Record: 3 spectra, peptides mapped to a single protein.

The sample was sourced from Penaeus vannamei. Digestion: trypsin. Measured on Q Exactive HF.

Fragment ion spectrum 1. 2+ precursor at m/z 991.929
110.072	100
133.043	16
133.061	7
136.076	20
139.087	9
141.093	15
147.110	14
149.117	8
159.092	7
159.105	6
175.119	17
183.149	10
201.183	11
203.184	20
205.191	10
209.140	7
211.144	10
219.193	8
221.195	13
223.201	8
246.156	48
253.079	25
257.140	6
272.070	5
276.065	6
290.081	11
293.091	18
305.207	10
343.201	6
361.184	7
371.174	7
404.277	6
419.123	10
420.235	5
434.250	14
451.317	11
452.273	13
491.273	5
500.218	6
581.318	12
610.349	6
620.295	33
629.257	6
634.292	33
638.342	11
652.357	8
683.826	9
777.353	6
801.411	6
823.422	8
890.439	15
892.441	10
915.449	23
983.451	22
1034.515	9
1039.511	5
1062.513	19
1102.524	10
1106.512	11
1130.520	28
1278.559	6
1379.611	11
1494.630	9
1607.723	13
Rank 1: [+304.2054]-EGFYNFPLC[+57.0215]EEC[+57.0215]N
Est. probability: 0.99
Alternative assignments: none found
Assignments: 133.061 y1 +N | 293.091 y2 +C[+57.0215] | 434.250 b1 +[+304.2054]-E | 491.273 b2 +G | 638.342 b3 +F | 801.411 b4 +Y | 915.449 b5 +N | 1062.513 b6 +F | 276.065 y2-NH3 | 610.349 a3 | 1034.515 a6 | 133.043 imm C(cam) | 136.076 imm Y

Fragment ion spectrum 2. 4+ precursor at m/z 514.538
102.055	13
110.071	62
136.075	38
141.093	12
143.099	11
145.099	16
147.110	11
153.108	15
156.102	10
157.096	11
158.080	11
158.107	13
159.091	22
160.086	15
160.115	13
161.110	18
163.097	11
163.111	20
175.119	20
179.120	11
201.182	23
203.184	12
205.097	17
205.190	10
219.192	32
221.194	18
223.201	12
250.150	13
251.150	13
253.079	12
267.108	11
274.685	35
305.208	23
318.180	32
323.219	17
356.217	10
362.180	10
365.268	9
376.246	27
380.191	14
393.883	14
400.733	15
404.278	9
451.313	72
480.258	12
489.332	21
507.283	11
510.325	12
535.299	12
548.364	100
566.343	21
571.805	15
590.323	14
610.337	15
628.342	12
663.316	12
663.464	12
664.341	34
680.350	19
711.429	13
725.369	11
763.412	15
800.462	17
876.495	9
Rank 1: [+304.2054]-TEEVLHELPHDK[+304.2054]
Est. probability: 0.99
Alternative assignments: none found
Assignments: 451.313 y1 +K[+304.2054] | 566.343 y2 +D | 800.462 y4 +PH | 400.733 y4^2 | 590.323 y7^2 +HEL | 393.883 y7^3 | 535.299 b2 +[+304.2054]-TE | 664.341 b3 +E | 763.412 b4 +V | 876.495 b5 +L | 507.283 b6^2 +H | 571.805 b7^2 +E | 628.342 b8^2 +L | 362.180 internal LHE-H2O | 380.191 internal LHE | 102.055 imm E | 110.071 imm H

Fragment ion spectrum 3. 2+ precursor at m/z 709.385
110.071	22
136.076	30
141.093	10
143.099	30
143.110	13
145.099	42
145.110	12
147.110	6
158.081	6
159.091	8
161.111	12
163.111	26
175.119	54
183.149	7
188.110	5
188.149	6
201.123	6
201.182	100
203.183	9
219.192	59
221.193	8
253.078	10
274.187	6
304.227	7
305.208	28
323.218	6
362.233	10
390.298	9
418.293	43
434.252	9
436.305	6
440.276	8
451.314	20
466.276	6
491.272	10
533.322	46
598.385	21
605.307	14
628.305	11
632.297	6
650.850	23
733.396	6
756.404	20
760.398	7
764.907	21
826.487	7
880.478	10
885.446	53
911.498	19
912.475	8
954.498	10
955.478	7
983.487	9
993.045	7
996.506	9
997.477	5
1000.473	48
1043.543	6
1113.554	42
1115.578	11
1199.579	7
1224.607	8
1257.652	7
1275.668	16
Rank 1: [+304.2054]-LN[+0.9840]EAFYTVR
Est. probability: 0.99
Alternative assignments: none found
Assignments: 175.119 y1 +R | 274.187 y2 +V | 756.404 y6 | 885.446 y7 +E | 1000.473 y8 +N[+0.9840] | 418.293 b1 +[+304.2054]-L | 533.322 b2 +N[+0.9840] | 733.396 b4 +EA | 880.478 b5 +F | 1043.543 b6 +Y | 390.298 a1 | 136.076 imm Y

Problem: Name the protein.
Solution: Laminin subunit alpha (C7M84_002668, A0A423TQC0).